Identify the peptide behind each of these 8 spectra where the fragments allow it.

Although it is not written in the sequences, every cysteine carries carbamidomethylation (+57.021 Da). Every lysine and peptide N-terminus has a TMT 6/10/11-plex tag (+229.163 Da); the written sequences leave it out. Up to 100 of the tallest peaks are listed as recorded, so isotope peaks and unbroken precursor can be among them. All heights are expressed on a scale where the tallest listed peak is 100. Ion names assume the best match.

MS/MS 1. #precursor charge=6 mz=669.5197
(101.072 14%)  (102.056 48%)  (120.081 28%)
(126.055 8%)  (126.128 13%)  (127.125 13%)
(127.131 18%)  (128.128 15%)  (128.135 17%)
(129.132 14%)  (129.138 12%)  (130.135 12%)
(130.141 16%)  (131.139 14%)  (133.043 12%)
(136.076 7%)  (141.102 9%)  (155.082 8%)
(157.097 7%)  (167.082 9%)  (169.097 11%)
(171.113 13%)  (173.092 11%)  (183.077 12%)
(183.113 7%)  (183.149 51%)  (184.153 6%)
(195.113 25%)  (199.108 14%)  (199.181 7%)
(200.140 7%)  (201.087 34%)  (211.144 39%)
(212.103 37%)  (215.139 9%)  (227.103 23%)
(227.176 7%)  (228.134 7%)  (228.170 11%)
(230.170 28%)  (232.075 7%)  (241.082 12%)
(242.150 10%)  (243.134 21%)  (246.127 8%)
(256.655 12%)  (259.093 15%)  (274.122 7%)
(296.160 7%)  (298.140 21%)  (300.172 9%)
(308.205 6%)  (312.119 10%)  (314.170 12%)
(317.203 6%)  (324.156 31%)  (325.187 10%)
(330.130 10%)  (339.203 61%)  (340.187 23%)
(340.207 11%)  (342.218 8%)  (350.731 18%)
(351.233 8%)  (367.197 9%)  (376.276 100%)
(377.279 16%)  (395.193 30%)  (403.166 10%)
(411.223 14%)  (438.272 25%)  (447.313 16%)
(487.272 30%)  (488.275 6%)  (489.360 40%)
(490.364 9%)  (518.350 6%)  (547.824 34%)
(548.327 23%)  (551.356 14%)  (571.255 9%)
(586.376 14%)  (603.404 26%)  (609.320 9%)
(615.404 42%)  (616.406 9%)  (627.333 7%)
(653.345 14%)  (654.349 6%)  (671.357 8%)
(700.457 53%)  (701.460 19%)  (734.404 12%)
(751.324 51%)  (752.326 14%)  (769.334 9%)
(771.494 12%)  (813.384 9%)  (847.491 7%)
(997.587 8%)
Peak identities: none
Putative IDs: unknown

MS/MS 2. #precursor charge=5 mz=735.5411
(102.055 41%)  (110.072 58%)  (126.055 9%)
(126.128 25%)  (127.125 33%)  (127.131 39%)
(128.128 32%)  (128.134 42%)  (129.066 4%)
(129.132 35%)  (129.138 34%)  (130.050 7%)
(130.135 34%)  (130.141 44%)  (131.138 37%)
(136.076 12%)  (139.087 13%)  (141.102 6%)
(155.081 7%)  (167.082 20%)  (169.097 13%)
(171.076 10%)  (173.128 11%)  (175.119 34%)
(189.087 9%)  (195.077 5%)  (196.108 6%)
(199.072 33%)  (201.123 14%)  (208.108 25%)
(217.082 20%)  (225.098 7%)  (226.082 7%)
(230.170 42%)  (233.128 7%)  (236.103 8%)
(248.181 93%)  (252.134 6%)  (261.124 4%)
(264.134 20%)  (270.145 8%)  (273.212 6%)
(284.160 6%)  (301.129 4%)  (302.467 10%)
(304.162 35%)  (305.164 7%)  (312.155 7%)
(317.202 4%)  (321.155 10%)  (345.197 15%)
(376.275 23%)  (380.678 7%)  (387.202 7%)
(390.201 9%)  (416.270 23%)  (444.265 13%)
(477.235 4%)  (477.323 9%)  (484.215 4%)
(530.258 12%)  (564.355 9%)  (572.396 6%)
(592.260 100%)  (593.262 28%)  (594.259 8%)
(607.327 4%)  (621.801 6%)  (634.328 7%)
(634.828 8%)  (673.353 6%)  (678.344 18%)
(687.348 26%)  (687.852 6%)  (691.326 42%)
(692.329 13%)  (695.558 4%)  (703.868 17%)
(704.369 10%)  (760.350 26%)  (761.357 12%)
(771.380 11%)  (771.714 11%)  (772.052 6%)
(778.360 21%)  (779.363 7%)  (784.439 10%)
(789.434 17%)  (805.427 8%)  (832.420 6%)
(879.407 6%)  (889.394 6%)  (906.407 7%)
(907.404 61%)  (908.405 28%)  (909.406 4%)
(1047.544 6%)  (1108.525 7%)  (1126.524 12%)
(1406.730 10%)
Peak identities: none
Putative IDs: no confident match

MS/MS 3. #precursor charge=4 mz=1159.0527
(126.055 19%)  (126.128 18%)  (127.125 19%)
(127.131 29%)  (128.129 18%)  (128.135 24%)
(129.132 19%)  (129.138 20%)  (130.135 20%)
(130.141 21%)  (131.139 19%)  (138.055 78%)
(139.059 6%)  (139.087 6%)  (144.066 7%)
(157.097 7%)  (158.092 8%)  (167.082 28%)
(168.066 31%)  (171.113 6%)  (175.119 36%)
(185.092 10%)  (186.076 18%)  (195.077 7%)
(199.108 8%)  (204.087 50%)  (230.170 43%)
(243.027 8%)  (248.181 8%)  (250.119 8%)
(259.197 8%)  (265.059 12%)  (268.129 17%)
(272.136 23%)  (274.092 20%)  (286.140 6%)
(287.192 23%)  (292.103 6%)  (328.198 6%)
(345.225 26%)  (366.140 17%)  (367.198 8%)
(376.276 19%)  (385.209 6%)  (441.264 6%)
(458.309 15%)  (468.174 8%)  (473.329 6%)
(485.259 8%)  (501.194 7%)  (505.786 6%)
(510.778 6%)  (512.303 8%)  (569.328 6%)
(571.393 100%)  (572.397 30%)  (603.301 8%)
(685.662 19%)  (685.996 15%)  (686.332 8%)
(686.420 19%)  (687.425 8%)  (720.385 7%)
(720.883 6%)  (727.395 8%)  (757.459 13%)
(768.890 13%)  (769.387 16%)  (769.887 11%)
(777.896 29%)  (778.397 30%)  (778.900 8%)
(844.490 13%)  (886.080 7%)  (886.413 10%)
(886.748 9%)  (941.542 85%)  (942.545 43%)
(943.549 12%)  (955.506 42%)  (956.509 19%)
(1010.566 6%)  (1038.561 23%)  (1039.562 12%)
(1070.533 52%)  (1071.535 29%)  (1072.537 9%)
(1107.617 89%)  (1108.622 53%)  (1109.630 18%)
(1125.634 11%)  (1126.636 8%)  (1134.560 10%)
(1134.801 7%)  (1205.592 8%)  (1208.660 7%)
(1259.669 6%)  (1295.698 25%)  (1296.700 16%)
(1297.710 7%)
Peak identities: 126.128 (tag reporter) | 127.125 (tag reporter) | 127.131 (tag reporter) | 128.129 (tag reporter) | 128.135 (tag reporter) | 129.132 (tag reporter) | 129.138 (tag reporter) | 130.135 (tag reporter) | 130.141 (tag reporter) | 131.139 (tag reporter) | 157.097 (internal-PS-CO) | 158.092 (y(1)-NH3) | 167.082 (internal-PS-H2O) | 171.113 (internal-LG) | 175.119 (y(1)) | 185.092 (internal-PS) | 199.108 (internal-PT) | 230.170 (cleaved tag) | 259.197 (a(1)) | 265.059 (internal-PS(ph)) | 268.129 (internal-TPS-H2O) | 272.136 (internal-RD) | 286.140 (internal-TPS) | 287.192 (b(1)) | 328.198 (y(3)-NH3) | 345.225 (y(3)) | 385.209 (internal-PSTV) | 441.264 (b(3)) | 458.309 (y(4)) | 485.259 (internal-DGRR) | 501.194 (internal-PSSND) | 505.786 (y(10)-H3PO4++) | 512.303 (b(4)) | 569.328 (b(5)) | 571.393 (y(5)) | 572.397 (y(5) 13C) | 603.301 (y(11)++) | 685.662 (b(19)+++) | 685.996 (b(19)+++ 13C) | 686.332 (b(19)+++ 13C2) | 686.420 (y(6)) | 687.425 (y(6) 13C) | 720.385 (b(13)++) | 720.883 (b(13)++ 13C) | 727.395 (b(7)) | 757.459 (y(7)) | 768.890 (b(14)-H2O++) | 769.387 (b(14)-NH3++) | 769.887 (b(14)-NH3++ 13C) | 777.896 (b(14)++) | 778.397 (b(14)++ 13C) | 778.900 (b(14)++ 13C2) | 844.490 (y(8)) | 886.080 (b(25)+++) | 886.413 (b(25)+++ 13C) | 886.748 (b(25)+++ 13C2) | 941.542 (y(9)) | 942.545 (y(9) 13C) | 943.549 (y(9) 13C2) | 955.506 (b(9)) | 956.509 (b(9) 13C) | 1010.566 (y(10)-H3PO4) | 1070.533 (b(10)) | 1071.535 (b(10) 13C) | 1072.537 (b(10) 13C2) | 1107.617 (y(11)-H3PO4) | 1108.622 (y(11)-H3PO4 13C) | 1109.630 (y(11)-H3PO4 13C2) | 1205.592 (y(11)) | 1208.660 (y(12)-H3PO4) | 1295.698 (y(13)-H3PO4) | 1296.700 (y(13)-H3PO4 13C) | 1297.710 (y(13)-H3PO4 13C2)
Putative IDs: {"GPGAGSALDDGRRDPSSNDINGGMEPTPSTVSTPS(ph)PSADLLGLR with an M+2 precursor": "90%", "GPGAGSALDDGRRDPSSNDIN(deam)GGMEPTPSTVSTPS(ph)PSADLLGLR with an M+1 precursor": "5%"}
Elemental formula: C185[13C]4H310N56[15N]O74PS

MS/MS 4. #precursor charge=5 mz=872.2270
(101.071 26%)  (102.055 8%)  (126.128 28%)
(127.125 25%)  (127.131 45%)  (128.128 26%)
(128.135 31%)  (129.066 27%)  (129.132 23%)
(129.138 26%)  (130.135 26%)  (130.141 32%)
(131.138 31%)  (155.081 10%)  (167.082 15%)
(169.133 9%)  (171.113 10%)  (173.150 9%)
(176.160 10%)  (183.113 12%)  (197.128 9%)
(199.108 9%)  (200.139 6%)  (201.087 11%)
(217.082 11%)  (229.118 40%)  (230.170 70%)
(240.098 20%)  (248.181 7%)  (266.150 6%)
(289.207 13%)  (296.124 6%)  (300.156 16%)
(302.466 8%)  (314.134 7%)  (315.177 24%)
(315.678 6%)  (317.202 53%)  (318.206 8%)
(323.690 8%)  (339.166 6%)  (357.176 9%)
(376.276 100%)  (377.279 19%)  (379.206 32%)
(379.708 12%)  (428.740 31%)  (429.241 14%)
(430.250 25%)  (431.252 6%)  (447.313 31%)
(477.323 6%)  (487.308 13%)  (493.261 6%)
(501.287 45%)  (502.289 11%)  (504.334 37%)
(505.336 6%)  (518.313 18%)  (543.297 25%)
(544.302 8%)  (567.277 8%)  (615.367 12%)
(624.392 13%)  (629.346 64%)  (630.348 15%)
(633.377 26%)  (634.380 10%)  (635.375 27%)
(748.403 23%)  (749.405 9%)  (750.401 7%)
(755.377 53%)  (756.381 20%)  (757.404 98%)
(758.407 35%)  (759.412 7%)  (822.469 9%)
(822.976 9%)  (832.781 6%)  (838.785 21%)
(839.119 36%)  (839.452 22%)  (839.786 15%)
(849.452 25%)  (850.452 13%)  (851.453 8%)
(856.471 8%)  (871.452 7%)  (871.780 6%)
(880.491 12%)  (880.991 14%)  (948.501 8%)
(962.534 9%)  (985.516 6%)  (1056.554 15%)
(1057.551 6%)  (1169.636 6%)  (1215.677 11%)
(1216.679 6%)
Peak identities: none
Putative IDs: no confident match

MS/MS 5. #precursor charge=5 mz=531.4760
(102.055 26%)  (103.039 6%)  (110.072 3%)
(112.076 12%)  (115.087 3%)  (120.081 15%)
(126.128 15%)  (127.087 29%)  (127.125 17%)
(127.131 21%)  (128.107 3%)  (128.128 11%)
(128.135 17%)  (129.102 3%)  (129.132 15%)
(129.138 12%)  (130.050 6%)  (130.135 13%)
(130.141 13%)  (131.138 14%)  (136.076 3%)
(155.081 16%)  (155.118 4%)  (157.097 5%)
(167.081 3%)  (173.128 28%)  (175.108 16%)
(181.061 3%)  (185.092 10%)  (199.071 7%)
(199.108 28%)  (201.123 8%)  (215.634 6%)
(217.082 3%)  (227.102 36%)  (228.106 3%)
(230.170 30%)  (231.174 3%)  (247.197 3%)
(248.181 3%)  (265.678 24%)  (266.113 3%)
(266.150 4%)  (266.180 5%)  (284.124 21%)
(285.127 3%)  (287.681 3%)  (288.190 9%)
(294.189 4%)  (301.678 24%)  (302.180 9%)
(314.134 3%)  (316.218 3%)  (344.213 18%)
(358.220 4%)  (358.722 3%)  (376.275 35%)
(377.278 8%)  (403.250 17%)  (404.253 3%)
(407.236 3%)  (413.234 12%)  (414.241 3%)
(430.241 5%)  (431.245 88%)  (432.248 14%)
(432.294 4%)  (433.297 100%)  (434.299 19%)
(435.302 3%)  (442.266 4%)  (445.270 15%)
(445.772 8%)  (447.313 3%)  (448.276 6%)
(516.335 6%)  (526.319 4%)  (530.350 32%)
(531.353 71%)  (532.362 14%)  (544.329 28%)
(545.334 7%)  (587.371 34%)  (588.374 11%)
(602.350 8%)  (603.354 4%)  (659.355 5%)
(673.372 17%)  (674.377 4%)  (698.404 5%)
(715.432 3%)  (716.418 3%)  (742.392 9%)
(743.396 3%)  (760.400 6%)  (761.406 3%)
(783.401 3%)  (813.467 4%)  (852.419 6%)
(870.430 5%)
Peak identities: 102.055 (imm(E)) | 126.128 (tag reporter) | 127.087 (internal-GP-CO) | 127.125 (tag reporter) | 127.131 (tag reporter) | 128.128 (tag reporter) | 128.135 (tag reporter) | 129.132 (tag reporter) | 129.138 (tag reporter) | 130.135 (tag reporter) | 130.141 (tag reporter) | 131.138 (tag reporter) | 155.081 (internal-GP) | 157.097 (internal-SP-CO) | 167.081 (internal-SP-H2O) | 173.128 (internal-SL-CO) | 185.092 (internal-SP) | 199.071 (internal-ES-H2O) | 199.108 (internal-PE-CO) | 201.123 (internal-SL) | 217.082 (internal-ES) | 227.102 (internal-PE) | 228.106 (internal-PE 13C) | 230.170 (cleaved tag) | 231.174 (cleaved tag 13C) | 265.678 (y(3)++) | 266.113 (internal-PEG-H2O) | 266.180 (y(3)++ 13C) | 284.124 (internal-PEG) | 285.127 (internal-PEG 13C) | 294.189 (y(4)++) | 314.134 (internal-SPE) | 316.218 (a(1)) | 344.213 (b(1)) | 376.275 (y(1)) | 377.278 (y(1) 13C) | 403.250 (a(2)) | 404.253 (a(2) 13C) | 407.236 (y(6)++) | 413.234 (b(2)-H2O) | 414.241 (b(2)-H2O 13C) | 431.245 (b(2)) | 432.248 (b(2) 13C) | 433.297 (y(2)) | 434.299 (y(2) 13C) | 435.302 (y(2) 13C2) | 516.335 (a(3)) | 526.319 (b(3)-H2O) | 544.329 (b(3)) | 545.334 (b(3) 13C) | 587.371 (y(4)) | 588.374 (y(4) 13C) | 673.372 (b(4)) | 674.377 (b(4) 13C) | 698.404 (y(5)-H2O) | 716.418 (y(5)) | 742.392 (b(5)-H2O) | 743.396 (b(5)-H2O 13C) | 760.400 (b(5)) | 761.406 (b(5) 13C) | 813.467 (y(6))
Putative IDs: {"NSLESIS(ph)SIDRELSPEGPGK": "45%", "NSLESISS(ph)IDRELSPEGPGK": "30%", "NSLESISSIDRELS(ph)PEGPGK": "20%"}

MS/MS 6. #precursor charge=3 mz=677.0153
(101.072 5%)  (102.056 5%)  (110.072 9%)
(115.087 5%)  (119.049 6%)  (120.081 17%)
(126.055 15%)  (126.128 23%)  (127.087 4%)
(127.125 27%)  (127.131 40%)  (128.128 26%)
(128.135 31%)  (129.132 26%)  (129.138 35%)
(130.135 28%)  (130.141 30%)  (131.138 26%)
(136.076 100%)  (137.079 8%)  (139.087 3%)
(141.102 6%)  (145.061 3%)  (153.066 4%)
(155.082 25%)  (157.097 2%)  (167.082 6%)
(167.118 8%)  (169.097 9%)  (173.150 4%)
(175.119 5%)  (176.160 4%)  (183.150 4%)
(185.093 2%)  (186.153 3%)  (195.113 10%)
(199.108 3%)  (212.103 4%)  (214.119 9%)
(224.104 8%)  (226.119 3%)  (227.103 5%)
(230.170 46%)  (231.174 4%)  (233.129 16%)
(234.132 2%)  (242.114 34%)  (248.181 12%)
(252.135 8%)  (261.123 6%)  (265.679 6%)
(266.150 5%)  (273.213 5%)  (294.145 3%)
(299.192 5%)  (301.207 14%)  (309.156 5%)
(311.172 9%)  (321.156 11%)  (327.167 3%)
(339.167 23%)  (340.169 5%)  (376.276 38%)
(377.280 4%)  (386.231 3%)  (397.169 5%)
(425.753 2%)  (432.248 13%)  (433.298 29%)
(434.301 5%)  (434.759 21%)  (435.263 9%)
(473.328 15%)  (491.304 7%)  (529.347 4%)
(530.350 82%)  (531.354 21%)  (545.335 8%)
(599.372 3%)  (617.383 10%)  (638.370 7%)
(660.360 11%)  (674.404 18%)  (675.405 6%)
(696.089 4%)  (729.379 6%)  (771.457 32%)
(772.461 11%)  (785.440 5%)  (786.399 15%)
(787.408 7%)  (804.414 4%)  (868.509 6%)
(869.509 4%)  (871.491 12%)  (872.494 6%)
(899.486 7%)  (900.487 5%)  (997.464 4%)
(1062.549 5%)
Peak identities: none
Putative IDs: no confident match

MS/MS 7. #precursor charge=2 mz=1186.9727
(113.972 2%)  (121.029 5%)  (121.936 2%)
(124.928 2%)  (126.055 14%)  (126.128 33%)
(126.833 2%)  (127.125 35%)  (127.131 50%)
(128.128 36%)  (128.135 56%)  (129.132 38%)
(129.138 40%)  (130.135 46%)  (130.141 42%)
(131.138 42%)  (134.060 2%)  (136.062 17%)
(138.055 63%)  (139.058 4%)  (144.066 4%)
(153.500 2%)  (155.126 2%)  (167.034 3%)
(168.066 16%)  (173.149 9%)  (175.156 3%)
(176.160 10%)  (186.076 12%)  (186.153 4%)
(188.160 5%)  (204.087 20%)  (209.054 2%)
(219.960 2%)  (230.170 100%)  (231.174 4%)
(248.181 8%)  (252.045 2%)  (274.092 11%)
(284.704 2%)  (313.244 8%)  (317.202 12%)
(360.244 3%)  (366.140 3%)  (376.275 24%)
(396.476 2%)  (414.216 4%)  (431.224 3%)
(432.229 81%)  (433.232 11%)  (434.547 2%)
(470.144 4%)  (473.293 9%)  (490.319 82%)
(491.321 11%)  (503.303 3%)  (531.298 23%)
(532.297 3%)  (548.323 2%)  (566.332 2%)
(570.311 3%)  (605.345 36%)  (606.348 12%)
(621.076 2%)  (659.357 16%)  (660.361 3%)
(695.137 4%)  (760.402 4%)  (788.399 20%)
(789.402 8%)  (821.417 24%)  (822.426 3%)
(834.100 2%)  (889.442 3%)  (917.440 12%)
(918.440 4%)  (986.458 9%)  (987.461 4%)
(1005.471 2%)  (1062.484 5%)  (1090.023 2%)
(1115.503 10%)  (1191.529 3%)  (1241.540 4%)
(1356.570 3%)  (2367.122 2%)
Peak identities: 126.128 (tag reporter) | 127.125 (tag reporter) | 127.131 (tag reporter) | 128.128 (tag reporter) | 128.135 (tag reporter) | 129.132 (tag reporter) | 129.138 (tag reporter) | 130.135 (tag reporter) | 130.141 (tag reporter) | 131.138 (tag reporter) | 230.170 (cleaved tag) | 231.174 (cleaved tag 13C) | 317.202 (b(1)) | 376.275 (y(1)) | 414.216 (b(2)-H2O) | 432.229 (b(2)) | 433.232 (b(2) 13C) | 473.293 (y(2)-NH3) | 490.319 (y(2)) | 491.321 (y(2) 13C) | 503.303 (a(3)) | 531.298 (b(3)) | 532.297 (b(3) 13C) | 605.345 (y(3)) | 606.348 (y(3) 13C) | 659.357 (b(4)) | 660.361 (b(4) 13C) | 760.402 (a(5)) | 788.399 (b(5)) | 789.402 (b(5) 13C) | 821.417 (y(5)) | 822.426 (y(5) 13C) | 889.442 (a(6)) | 917.440 (b(6)) | 918.440 (b(6) 13C) | 986.458 (b(7)-H3PO4) | 987.461 (b(7)-H3PO4 13C) | 1005.471 (y(7)-H3PO4) | 1062.484 (y(8)-H3PO4) | 1115.503 (b(8)-H3PO4) | 1191.529 (y(9)-H3PO4)
Putative IDs: {"SDVQEES(ph)EGS(ph)DTDDNK": "99%"}
Elemental formula: C82[13C]8H145N21[15N]2O47P2
Precursor mass error: -1.6 ppm

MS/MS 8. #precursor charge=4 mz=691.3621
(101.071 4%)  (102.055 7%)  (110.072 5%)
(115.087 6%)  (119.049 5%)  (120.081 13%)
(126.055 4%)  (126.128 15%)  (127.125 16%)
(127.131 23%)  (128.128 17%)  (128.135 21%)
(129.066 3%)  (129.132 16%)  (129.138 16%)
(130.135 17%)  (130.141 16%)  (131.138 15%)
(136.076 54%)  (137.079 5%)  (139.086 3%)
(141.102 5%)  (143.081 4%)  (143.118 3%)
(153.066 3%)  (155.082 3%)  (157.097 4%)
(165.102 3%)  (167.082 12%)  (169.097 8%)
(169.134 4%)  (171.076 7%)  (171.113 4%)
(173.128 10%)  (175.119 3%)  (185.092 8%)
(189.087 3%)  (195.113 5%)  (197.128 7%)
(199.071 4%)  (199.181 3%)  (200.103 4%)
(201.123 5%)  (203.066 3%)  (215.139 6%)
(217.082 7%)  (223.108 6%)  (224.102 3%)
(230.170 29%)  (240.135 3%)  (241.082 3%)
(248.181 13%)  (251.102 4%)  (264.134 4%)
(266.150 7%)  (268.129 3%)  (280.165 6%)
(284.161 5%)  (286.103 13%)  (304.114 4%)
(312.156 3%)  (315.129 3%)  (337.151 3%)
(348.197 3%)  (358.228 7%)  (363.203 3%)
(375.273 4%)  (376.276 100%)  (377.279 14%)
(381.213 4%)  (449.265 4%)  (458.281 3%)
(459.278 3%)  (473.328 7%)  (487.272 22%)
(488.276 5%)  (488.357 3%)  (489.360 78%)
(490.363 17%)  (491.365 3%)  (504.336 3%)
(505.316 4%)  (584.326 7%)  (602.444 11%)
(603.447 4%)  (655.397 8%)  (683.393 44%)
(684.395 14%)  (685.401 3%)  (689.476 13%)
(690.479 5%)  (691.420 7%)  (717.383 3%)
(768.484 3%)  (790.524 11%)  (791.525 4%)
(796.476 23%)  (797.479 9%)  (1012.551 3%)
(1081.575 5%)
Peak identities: none
Putative IDs: none found

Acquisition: This one is from Homo sapiens. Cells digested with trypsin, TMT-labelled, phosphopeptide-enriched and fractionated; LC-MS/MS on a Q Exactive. These spectra were measured on Q Exactive.